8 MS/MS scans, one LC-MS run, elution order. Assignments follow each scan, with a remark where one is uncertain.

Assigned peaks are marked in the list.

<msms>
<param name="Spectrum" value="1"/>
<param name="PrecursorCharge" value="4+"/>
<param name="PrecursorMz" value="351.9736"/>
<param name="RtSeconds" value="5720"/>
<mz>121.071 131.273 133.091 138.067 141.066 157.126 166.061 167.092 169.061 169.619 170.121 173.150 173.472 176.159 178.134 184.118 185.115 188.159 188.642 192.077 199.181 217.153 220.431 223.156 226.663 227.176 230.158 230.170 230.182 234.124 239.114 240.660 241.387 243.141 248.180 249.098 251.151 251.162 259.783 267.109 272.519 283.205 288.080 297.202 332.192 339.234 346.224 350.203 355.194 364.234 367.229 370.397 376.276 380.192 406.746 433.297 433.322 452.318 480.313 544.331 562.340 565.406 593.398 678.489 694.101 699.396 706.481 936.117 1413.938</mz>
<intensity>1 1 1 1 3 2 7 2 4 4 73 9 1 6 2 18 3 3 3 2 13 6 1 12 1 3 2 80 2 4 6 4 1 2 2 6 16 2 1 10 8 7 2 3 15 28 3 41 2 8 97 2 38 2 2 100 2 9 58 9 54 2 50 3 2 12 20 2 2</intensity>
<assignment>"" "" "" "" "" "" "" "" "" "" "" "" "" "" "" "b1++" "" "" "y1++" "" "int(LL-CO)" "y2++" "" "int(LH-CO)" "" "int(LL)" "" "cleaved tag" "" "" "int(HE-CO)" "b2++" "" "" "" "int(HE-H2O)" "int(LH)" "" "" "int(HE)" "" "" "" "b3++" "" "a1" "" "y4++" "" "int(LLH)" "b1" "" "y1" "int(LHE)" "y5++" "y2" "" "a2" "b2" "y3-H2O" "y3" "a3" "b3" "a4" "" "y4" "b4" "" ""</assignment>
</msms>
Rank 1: (+229.16)-HLLLHEGK(+229.16)
Assignment confidence: 0.99
Modified residues: a TMT 6/10/11-plex tag on the N-terminus and a TMT 6/10/11-plex tag on K8; Calculated mass: 1403.8655 Da; Cleavages seen: 7 of 7

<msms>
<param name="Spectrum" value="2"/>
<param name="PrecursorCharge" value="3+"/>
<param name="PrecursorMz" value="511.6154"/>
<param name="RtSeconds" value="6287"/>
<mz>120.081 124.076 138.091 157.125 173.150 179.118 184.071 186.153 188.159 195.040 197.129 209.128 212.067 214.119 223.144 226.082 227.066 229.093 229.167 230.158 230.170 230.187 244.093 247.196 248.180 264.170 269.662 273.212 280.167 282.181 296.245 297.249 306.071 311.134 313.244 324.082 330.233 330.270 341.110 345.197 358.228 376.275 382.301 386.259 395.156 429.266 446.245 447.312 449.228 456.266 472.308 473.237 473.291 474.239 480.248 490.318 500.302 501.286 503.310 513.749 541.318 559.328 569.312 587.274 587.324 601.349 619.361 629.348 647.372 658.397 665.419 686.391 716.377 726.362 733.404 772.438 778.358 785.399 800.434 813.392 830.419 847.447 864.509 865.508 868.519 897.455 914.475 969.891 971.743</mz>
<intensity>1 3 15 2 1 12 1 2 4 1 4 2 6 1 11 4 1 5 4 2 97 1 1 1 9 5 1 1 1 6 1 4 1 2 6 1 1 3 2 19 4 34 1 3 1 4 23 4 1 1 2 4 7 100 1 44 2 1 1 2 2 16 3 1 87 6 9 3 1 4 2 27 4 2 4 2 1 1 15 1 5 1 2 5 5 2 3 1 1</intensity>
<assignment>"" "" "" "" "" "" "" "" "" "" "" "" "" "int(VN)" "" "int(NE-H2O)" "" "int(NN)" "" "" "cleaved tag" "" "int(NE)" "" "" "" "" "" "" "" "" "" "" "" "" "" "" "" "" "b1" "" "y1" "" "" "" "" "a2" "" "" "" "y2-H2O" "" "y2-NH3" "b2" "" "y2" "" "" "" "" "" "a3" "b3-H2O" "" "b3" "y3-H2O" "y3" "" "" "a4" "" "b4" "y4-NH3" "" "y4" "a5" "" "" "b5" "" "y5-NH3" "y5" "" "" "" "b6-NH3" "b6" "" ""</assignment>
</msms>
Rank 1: (+229.16)-DEIVNNENK(+229.16)
Assignment confidence: 0.99
Modified residues: a TMT 6/10/11-plex tag on the N-terminus and a TMT 6/10/11-plex tag on K9; Calculated mass: 1531.8248 Da; Cleavages seen: 8 of 8; Species: Homo sapiens

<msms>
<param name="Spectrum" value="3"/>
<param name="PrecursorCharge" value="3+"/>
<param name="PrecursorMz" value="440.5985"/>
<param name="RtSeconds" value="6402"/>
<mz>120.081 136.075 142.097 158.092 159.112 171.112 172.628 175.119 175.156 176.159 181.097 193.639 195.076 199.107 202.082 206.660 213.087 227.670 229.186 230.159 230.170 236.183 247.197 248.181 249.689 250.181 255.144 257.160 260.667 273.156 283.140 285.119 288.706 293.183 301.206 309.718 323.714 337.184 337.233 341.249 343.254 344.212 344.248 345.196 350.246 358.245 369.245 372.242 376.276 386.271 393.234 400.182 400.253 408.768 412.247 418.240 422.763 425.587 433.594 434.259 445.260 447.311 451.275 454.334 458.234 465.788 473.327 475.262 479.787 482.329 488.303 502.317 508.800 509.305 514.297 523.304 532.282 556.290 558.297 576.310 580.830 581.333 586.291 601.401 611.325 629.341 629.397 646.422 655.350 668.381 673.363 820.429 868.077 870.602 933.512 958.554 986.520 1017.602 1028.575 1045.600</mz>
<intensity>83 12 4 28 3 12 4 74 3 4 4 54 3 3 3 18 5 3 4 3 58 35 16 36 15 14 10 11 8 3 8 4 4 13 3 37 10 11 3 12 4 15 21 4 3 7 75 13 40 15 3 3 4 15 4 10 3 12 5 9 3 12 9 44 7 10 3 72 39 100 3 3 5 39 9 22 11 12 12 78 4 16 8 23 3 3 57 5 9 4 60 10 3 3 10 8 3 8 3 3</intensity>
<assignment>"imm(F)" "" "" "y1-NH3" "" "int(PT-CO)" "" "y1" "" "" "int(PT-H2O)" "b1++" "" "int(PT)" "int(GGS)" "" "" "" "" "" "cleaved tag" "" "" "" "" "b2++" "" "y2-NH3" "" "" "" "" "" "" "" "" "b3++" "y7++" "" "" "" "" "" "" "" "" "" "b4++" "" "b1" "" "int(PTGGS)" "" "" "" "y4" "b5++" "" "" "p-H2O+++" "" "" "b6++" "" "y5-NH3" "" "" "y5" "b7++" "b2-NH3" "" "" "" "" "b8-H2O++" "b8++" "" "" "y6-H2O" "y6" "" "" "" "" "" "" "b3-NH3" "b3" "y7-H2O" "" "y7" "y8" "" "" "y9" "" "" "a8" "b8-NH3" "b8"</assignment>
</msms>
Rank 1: (+229.16)-RLFPTGGSVR isolated at M+1
Assignment confidence: 0.99
Modified residues: a TMT 6/10/11-plex tag on the N-terminus; Calculated mass: 1317.7720 Da; Cleavages seen: 9 of 9; Species: Homo sapiens

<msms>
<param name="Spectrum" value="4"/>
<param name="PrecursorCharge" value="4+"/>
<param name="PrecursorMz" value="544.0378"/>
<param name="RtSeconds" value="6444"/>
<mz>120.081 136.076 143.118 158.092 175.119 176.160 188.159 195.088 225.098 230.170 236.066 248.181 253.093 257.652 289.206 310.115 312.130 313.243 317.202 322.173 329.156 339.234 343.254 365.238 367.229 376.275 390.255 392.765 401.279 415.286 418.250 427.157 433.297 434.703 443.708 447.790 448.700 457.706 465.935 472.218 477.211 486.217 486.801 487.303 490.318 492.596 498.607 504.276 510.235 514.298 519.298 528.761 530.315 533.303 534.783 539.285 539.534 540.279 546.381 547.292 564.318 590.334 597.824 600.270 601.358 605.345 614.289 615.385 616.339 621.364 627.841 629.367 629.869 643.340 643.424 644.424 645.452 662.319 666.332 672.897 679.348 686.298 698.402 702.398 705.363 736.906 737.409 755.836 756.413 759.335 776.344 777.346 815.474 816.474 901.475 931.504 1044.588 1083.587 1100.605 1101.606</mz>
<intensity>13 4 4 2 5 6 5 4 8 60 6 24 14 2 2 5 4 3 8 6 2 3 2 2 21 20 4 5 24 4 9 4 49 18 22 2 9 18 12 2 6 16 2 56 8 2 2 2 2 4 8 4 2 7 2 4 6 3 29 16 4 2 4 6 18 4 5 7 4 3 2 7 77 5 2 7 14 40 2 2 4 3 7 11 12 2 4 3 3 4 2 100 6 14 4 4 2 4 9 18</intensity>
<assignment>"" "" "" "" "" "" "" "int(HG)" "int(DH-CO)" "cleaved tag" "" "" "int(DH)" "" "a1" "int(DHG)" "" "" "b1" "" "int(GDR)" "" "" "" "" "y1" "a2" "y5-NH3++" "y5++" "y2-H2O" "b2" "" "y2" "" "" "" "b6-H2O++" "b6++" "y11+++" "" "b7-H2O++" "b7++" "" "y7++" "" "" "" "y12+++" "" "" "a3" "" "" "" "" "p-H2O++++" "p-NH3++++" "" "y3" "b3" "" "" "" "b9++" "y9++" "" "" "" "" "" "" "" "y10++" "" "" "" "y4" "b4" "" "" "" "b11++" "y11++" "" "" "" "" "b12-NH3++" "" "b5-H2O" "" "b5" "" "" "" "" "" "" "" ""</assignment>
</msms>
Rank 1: (+229.16)-STEDDHGLDGDRVIGK(+229.16) isolated at M+1
Assignment confidence: 0.99
Modified residues: a TMT 6/10/11-plex tag on the N-terminus and a TMT 6/10/11-plex tag on K16; Calculated mass: 2171.1224 Da; Cleavages seen: 13 of 15; Species: Homo sapiens

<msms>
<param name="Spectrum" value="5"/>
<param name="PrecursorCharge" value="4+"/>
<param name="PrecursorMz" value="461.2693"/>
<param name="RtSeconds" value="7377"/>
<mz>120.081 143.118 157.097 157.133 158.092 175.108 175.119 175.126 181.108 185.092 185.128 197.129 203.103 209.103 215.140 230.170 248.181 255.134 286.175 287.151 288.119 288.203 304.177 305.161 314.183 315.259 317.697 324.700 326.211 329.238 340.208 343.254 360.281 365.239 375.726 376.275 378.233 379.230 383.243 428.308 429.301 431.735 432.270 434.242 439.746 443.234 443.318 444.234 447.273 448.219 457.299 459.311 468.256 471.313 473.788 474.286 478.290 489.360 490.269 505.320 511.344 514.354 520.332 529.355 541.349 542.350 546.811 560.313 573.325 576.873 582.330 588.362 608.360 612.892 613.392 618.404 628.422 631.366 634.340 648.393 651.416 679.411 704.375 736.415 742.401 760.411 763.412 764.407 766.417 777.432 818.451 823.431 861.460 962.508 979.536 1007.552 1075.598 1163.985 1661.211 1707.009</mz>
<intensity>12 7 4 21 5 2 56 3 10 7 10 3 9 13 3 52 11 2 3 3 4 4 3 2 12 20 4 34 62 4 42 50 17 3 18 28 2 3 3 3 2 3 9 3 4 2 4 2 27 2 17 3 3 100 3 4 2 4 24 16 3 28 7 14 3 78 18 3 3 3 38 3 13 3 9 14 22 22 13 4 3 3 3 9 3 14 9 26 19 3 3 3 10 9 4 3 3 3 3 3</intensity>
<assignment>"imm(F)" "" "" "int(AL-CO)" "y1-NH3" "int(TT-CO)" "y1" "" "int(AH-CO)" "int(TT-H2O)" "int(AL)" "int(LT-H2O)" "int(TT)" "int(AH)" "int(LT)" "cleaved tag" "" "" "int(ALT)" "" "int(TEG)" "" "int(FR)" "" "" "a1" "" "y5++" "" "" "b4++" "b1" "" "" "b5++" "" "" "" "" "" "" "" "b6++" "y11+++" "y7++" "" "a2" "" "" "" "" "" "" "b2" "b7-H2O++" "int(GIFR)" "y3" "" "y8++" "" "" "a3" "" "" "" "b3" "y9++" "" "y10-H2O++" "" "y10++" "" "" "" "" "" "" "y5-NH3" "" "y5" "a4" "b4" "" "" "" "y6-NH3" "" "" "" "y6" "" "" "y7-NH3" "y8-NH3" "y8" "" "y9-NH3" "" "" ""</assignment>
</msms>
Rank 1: (+229.16)-LQAHALTTEGIFRR
Assignment confidence: 0.99
Modified residues: a TMT 6/10/11-plex tag on the N-terminus; Calculated mass: 1841.0475 Da; Cleavages seen: 11 of 13; Species: Homo sapiens

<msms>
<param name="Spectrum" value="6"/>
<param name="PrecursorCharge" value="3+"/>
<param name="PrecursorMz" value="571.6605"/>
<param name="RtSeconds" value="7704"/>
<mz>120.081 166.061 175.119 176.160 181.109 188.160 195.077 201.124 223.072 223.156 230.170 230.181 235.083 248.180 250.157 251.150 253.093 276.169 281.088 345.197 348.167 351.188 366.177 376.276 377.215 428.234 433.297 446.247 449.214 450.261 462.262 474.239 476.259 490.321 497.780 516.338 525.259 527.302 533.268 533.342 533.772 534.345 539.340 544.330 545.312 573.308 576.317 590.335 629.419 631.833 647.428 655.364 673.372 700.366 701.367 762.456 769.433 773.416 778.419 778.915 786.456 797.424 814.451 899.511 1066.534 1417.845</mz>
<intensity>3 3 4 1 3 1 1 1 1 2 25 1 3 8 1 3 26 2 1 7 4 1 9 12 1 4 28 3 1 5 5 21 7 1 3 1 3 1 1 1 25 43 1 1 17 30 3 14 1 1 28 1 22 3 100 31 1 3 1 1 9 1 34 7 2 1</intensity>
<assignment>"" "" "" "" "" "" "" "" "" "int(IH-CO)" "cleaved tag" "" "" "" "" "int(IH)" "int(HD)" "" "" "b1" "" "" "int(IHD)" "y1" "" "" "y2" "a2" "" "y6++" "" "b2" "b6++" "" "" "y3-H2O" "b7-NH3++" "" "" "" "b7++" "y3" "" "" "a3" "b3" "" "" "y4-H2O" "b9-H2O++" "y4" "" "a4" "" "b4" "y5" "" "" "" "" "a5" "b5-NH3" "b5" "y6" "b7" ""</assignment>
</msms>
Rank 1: (+229.16)-DT(+27.99)VQIHDITGK(+229.16)
Assignment confidence: 0.40

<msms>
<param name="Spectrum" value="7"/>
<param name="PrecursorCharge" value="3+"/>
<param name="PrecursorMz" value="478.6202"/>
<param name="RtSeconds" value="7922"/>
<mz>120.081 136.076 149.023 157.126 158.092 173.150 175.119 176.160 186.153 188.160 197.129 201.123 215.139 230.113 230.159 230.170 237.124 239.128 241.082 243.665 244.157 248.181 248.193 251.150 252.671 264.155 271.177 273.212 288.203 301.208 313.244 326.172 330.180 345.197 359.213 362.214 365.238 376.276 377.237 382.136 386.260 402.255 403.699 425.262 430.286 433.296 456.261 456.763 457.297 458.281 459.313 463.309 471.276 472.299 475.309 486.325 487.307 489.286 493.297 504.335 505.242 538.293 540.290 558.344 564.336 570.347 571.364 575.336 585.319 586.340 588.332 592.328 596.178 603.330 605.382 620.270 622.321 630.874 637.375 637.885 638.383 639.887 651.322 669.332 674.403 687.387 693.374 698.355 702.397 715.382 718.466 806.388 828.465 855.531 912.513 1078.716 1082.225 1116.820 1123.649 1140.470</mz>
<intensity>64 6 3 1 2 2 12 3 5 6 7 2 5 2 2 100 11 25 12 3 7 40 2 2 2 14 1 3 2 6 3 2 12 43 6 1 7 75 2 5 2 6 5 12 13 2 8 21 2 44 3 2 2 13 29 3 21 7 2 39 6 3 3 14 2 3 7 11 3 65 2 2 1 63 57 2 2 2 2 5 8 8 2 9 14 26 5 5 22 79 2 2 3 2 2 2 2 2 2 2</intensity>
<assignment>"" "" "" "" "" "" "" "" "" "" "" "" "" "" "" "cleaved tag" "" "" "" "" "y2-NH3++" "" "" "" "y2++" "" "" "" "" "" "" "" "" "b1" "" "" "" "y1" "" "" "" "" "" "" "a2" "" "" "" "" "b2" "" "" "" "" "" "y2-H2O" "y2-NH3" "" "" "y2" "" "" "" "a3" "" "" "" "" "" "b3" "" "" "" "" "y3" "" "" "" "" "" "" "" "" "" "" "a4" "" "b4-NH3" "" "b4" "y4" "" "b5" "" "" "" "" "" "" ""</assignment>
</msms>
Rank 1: (+229.16)-DLQEITQK(+229.16) isolated at M+1
Assignment confidence: 0.99
Modified residues: a TMT 6/10/11-plex tag on the N-terminus and a TMT 6/10/11-plex tag on K8; Calculated mass: 1431.8339 Da; Cleavages seen: 7 of 7; Species: Homo sapiens

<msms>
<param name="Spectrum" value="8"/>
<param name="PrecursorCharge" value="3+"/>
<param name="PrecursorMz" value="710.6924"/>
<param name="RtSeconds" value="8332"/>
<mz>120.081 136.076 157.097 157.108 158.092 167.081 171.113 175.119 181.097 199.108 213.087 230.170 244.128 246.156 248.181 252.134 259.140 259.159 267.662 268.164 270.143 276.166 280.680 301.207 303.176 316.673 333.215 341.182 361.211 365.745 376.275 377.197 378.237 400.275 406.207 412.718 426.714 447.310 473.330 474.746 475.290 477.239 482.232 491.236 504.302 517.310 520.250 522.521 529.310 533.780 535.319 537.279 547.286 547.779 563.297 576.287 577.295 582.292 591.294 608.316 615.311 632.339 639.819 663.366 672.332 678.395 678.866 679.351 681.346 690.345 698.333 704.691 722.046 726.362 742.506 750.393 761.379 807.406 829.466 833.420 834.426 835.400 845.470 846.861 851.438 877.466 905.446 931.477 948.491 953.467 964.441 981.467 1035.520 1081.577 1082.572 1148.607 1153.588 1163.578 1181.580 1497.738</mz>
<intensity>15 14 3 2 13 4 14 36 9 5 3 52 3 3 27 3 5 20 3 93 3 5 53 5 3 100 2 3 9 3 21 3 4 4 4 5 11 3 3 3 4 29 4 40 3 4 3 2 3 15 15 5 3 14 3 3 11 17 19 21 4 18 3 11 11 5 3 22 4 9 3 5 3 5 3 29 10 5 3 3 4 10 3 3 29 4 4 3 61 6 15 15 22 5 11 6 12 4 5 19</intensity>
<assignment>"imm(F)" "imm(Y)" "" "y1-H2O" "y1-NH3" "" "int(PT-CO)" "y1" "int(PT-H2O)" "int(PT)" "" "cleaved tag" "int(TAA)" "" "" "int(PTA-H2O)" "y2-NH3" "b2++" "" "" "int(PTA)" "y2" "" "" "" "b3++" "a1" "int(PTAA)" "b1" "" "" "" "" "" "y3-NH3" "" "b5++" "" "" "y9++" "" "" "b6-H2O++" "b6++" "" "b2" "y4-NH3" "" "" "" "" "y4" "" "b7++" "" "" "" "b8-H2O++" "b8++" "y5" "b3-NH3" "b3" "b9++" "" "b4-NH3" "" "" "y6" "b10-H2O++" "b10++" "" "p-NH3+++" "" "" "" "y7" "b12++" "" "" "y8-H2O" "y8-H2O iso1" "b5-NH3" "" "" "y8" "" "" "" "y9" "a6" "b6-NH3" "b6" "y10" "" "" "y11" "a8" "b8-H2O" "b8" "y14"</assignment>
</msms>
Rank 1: (+229.16)-MRN(+0.98)GYELSPTAAANFTR isolated at M+1
Assignment confidence: 0.90
Modified residues: a TMT 6/10/11-plex tag on the N-terminus and deamidation on N3; Calculated mass: 2128.0574 Da; Cleavages seen: 14 of 16; Species: Homo sapiens

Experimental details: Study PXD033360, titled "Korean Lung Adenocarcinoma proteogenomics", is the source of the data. Material from Homo sapiens was analysed. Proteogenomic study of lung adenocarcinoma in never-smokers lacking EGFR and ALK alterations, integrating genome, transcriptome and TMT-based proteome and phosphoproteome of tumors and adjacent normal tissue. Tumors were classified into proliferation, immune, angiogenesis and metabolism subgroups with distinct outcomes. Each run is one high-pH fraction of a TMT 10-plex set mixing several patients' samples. Digest: trypsin. The fragmentation method was HCD, and the measurements were made on Q Exactive.